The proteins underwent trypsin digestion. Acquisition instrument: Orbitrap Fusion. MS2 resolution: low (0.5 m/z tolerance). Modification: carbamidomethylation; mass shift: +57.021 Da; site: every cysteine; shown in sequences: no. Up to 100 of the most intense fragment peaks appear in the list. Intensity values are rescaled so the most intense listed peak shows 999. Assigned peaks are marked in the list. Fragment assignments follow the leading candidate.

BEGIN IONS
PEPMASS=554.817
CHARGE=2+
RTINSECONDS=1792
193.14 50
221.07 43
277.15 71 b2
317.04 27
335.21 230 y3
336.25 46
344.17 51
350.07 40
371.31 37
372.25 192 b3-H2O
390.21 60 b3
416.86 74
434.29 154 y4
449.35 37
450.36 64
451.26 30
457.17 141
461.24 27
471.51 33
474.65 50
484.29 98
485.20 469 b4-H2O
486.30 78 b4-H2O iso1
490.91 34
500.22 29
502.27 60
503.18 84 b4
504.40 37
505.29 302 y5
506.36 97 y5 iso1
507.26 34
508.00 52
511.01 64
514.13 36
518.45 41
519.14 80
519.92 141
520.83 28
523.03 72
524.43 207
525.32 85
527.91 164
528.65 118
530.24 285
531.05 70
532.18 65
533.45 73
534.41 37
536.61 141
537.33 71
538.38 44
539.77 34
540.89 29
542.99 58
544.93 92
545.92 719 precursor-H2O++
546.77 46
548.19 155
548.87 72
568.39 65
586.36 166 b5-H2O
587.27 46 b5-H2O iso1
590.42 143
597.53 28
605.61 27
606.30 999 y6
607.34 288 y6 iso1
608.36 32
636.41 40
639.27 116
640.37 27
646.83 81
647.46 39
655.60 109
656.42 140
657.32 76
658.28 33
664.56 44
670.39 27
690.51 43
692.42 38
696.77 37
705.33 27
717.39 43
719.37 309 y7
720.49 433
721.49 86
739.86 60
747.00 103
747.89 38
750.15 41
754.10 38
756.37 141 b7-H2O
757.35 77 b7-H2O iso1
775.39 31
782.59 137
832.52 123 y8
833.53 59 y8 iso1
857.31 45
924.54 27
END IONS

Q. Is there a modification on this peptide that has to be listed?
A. Negative.

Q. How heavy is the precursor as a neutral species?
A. 1107.619 Da. Working: subtract the proton mass 1.00728 from the m/z, then multiply by 2.

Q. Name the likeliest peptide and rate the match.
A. EFIITAVTSK
Assignment confidence: 99%

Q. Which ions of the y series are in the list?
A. y3, y4, y5, y6, y7 and y8.

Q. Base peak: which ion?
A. That peak, m/z 606.30, is y6: the last 6 residues (TAVTSK), charge 1+.